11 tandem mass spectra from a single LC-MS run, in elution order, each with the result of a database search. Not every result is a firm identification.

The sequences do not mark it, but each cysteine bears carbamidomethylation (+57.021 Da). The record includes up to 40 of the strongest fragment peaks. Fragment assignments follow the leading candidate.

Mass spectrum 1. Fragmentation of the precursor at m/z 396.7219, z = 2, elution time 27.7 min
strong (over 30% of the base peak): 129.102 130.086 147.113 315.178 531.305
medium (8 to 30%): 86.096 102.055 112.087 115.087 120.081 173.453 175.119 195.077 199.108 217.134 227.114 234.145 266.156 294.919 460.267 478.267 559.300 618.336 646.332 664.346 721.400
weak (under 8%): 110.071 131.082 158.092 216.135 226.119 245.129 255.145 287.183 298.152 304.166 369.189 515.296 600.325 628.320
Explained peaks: y1 +K = 147.113, y2 +S = 234.145, y4 +PF = 478.267, y6 +SR = 721.400, b3 +ASR = 315.178, b5 +PF = 559.300, b6 +S = 646.332, y1-H2O = 129.102, y1-NH3 = 130.086, y2-H2O = 216.135, b3-NH3 = 298.152, b6-H2O = 628.320, a2 = 131.082, a3 = 287.183, a5 = 531.305, a6 = 618.336, imm(R-NH3) = 112.087, imm(F) = 120.081
Interpretation: ASRPFSK, probability 0.95
Modifications: none
Calculated monoisotopic mass: 791.4290 Da
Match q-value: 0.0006
Taxon: Fusobacterium nucleatum

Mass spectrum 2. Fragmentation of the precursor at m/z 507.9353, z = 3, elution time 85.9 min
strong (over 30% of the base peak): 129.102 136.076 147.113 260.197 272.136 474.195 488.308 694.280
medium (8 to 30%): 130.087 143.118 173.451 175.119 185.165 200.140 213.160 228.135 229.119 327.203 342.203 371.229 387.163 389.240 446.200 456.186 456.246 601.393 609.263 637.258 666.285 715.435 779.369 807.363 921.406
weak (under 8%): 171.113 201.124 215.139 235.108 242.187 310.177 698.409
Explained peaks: y1 +K = 147.113, y2 +L = 260.197, y3 +E = 389.240, y4 +V = 488.308, y5 +I = 601.393, y6 +N = 715.435, b2 +RN(+0.98) = 272.136, b3 +D = 387.163, b4 +S = 474.195, b5 +Y = 637.258, b6 +G = 694.280, b7 +L = 807.363, b8 +N = 921.406, y1-H2O = 129.102, y1-NH3 = 130.087, y2-H2O = 242.187, y3-H2O = 371.229, y6-NH3 = 698.409, b4-H2O = 456.186, a4 = 446.200, a5 = 609.263, a6 = 666.285, a7 = 779.369, GL-CO internal = 143.118, GL internal = 171.113, IV-CO internal = 185.165, LN-CO internal = 200.140, VE-CO internal = 201.124, IV internal = 213.160, LN internal = 228.135, VE internal = 229.119, NIV internal = 327.203, IVE internal = 342.203, NIVE internal = 456.246, imm(Y) = 136.076
Interpretation: RN(+0.98)DSYGLNIVELK, probability 0.99
Modifications: deamidation on N2
Calculated monoisotopic mass: 1520.7835 Da
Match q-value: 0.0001
Taxon: Fusobacterium nucleatum

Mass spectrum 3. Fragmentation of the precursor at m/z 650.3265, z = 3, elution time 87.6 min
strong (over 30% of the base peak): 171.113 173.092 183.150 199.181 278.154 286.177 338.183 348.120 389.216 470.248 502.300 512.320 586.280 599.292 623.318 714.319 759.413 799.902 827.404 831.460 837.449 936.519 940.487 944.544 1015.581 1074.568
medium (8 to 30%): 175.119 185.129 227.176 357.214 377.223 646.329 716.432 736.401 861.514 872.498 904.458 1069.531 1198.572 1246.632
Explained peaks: y2 +MK = 278.154, y3 +V = 377.223, y12^2+ = 623.318, b2 +VA = 171.113, b17-H2O^2+ = 827.404
Interpretation: VAMSN(+0.98)SLGFGGHNSVIVMK, probability 0.25; alternatively VAMSNSLGFGGHN(+0.98)SVIVMK, probability 0.25; alternatively another sequence or form, probability 0.50

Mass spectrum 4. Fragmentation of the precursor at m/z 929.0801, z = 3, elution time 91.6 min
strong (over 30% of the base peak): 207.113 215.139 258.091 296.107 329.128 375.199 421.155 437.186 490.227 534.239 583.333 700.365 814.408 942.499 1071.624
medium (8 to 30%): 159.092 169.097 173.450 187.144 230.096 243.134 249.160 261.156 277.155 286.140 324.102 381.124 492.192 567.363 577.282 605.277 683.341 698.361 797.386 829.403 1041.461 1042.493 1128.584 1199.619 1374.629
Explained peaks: y2 +NK = 261.156, y3 +N = 375.199, y4 +D = 490.227, y6 +PL = 700.365, y7 +N = 814.408, y8 +K = 942.499, y9 +W = 1128.584, y10 +A = 1199.619, b2 +AP = 169.097, b3 +C = 329.128, b4 +Y = 492.192, b5 +L = 605.277, y6-NH3 = 683.341, y7-NH3 = 797.386, a5 = 577.282, PC-CO internal = 230.096, YL-CO internal = 249.160, PC internal = 258.091, YL internal = 277.155, CY-CO internal = 296.107, CY internal = 324.102, CGY internal = 381.124, PCY internal = 421.155, CYL internal = 437.186, PCYL internal = 534.239, imm(W) = 159.092
Interpretation: APCYLVCGYN(+0.98)EEEAWKNPLDNNK, probability 0.90
Modifications: deamidation on N10
Calculated monoisotopic mass: 2784.2160 Da
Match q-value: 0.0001
Taxon: Fusobacterium nucleatum

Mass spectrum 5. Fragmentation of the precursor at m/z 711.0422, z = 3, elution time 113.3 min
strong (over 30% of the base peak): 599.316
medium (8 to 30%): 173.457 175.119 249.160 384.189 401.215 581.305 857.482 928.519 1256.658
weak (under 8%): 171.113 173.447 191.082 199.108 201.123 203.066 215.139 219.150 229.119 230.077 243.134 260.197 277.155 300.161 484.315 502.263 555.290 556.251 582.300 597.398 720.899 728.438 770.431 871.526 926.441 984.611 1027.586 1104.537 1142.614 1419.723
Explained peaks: y1 +R = 175.119, y3 +PE = 401.215, y4 +T = 502.263, y5 +P = 599.316, y5^2+ = 300.161, y9 = 1104.537, b4 = 484.315, b5 +L = 597.398, b6 +M = 728.438, b7 +E = 857.482, b8 +A = 928.519, b9 +V = 1027.586, b10 +D = 1142.614, b11 +N = 1256.658, b12 +Y = 1419.723, y3-NH3 = 384.189, y5-H2O = 581.305, AV internal = 171.113, PT internal = 199.108, LE-CO internal = 215.139, DN internal = 230.077, LE internal = 243.134, YI-CO internal = 249.160, YI internal = 277.155
Interpretation: KILELMEAVDNYIPTPER, probability 0.99
Modifications: none
Calculated monoisotopic mass: 2130.1031 Da
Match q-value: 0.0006
Taxon: Fusobacterium nucleatum

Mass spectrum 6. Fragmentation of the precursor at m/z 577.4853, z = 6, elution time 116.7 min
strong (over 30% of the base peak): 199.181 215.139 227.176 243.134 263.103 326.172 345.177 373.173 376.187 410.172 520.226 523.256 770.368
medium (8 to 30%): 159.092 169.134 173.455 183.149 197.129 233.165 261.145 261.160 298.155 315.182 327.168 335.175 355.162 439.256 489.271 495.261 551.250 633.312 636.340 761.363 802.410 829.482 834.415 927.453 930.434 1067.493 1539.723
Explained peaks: y3 +GMK = 335.175, y5 +TN(+0.98) = 551.250, y8 +ELH = 930.434, y9 +H = 1067.493, y13 = 1539.723, y13^2+ = 770.368, y14^2+ +K = 834.415, y15^2+ +W = 927.453, y20^3+ = 802.410, b2 +II = 227.176, y13-H2O^2+ = 761.363, a2 = 199.181, PVE internal = 326.172, EFV internal = 376.187, IPVE internal = 439.256, imm(W) = 159.092
Interpretation: IIIETFKPIPVEIIWKPEFVHELHTN(+0.98)GMK, probability 0.85; alternatively another sequence or form, probability 0.15
Modifications: deamidation on N26
Calculated monoisotopic mass: 3458.8676 Da
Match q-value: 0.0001
Taxon: Fusobacterium nucleatum

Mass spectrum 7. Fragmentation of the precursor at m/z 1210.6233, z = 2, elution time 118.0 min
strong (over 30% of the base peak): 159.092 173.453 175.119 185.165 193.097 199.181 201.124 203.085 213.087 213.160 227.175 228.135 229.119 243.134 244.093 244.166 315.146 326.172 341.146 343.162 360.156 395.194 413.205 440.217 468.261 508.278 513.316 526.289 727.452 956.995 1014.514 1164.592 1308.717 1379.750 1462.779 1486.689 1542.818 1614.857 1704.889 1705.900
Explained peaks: y1 +R = 175.119, y11 = 1308.717, y12 +A = 1379.750, y13 +Y = 1542.818
Interpretation: KYGDNNLAYATSLLNLTEVYR at M+2, probability 0.60; alternatively another sequence or form, probability 0.40

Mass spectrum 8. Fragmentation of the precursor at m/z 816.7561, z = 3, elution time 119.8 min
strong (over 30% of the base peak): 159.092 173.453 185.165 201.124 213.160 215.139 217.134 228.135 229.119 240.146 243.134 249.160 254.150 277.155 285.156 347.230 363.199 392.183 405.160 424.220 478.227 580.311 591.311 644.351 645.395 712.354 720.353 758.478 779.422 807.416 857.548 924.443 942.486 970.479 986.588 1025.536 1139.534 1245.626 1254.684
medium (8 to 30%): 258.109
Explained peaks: y10 = 1254.684, b2 +YL = 277.155, b3 +D = 392.183, a2 = 249.160
Interpretation: YLDIGNLPFCPLIEEFHNKK at M+1, probability 0.40; alternatively another sequence or form, probability 0.60

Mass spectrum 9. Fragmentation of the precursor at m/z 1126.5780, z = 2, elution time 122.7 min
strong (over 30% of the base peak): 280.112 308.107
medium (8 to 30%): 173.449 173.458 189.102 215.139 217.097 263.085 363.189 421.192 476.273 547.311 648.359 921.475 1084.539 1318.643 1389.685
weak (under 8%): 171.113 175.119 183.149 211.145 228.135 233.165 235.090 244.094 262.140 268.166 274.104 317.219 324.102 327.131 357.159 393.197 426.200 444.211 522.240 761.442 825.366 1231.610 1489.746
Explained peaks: nothing assigned
Interpretation: no confident match

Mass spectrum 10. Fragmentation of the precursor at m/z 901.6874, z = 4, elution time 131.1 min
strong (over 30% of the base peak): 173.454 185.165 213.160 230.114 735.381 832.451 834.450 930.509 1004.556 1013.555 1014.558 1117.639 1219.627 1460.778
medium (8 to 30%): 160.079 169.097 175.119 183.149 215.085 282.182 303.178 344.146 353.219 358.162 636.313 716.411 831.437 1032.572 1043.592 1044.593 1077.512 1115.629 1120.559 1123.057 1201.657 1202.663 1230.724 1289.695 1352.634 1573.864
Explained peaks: nothing assigned
Interpretation: unidentified

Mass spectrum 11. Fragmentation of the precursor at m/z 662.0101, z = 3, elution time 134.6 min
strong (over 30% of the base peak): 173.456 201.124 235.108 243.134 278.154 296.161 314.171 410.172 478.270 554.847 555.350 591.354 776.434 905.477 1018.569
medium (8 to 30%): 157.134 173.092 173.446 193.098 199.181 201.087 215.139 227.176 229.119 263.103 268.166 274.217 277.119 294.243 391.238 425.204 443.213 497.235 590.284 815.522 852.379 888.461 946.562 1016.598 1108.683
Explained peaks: y2 +MK = 278.154, y3 +L = 391.238, y4 +S = 478.270, y5 +L = 591.354, y7 +NA = 776.434, y8 +E = 905.477, y9 +L = 1018.569, b2 +EA = 201.087, b3 +L = 314.171, b4 +E = 443.213, b5 +F = 590.284, b7 +FD = 852.379, b3-H2O = 296.161, b4-H2O = 425.204, a2 = 173.092, IL-CO internal = 199.181, LS internal = 201.124, LE-CO internal = 215.139, IL internal = 227.176, DI internal = 229.119, FD-CO internal = 235.108, LE internal = 243.134, FD internal = 263.103, EF internal = 277.119, FFD internal = 410.172
Interpretation: EALEFFDILENALSLMK at M+1, probability 0.85; alternatively EALEFFDILENAISLMK at M+1, probability 0.15
Modifications: none
Calculated monoisotopic mass: 1982.0071 Da
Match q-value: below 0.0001
Taxon: Fusobacterium nucleatum

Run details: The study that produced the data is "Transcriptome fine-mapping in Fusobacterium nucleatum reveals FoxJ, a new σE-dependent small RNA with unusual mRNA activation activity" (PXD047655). The specimen is from Fusobacterium nucleatum subsp. nucleatum ATCC 23726. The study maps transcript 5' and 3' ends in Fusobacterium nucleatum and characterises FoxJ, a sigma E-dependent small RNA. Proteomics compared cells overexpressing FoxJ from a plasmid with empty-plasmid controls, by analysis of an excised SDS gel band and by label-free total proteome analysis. Sample conditions: strain: ATCC 23726; material: cells; genome: NZ_CP028109.1. Digestion: trypsin. Tandem mass spectra were obtained on Orbitrap Fusion by means of HCD fragmentation.